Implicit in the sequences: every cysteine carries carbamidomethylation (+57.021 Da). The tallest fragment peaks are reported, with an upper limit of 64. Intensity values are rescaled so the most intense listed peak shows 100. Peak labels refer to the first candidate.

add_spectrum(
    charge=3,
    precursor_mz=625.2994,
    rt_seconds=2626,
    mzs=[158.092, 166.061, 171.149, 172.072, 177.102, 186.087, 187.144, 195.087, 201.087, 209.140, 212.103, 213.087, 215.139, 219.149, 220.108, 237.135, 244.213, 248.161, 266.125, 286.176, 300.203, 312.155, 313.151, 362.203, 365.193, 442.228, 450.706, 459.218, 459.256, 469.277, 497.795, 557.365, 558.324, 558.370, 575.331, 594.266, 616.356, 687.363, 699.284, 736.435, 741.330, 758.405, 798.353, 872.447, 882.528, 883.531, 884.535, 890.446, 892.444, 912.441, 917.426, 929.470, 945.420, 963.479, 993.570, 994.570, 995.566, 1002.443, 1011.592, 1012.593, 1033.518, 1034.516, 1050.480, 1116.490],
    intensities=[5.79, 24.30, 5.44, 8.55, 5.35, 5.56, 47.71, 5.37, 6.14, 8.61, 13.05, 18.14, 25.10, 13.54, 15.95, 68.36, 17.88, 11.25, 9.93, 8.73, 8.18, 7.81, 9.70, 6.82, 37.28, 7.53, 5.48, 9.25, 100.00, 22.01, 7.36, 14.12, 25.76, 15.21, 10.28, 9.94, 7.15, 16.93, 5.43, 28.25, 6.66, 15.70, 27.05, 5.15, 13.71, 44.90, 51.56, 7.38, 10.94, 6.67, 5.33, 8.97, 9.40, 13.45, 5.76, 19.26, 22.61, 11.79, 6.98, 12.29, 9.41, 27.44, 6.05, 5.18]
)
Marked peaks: 459.256 y4; 798.353 b8; 558.324 y5; 687.363 y6; 758.405 y7; 219.149 a2; 1002.443 b10; 248.161 y2; 594.266 b12++; 313.151 internal PNT; 945.420 b9; 929.470 y9; 442.228 y4-NH3; 362.203 y3; 912.441 y9-NH3; 741.330 b7; 917.426 a9; 1116.490 b11; 872.447 y8
Best hit: FVGHGQDGFGNAEVPNTK - 0.99
Calculated monoisotopic mass: 1872.8755 Da | Error: +0.5 ppm | Protein's organism: Entamoeba histolytica | Neutral mass: 1872.876 Da | Residues the ladder does not order: F1-D7, T17-K18

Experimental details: Organism of origin: Entamoeba histolytica HM-1:IMSS. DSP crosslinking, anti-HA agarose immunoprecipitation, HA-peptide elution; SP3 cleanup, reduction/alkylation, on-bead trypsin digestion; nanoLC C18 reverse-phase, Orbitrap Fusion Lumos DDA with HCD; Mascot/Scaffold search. Sample details: strain: HM-1:IMSS; material: trophozoites; genotype: empty vector (pEhEx-HA mock); treatment: DSP crosslinking; medium: BIS medium; extract: anti-HA co-immunoprecipitation eluate. Proteolysis: trypsin. MS/MS acquired on Orbitrap Fusion Lumos.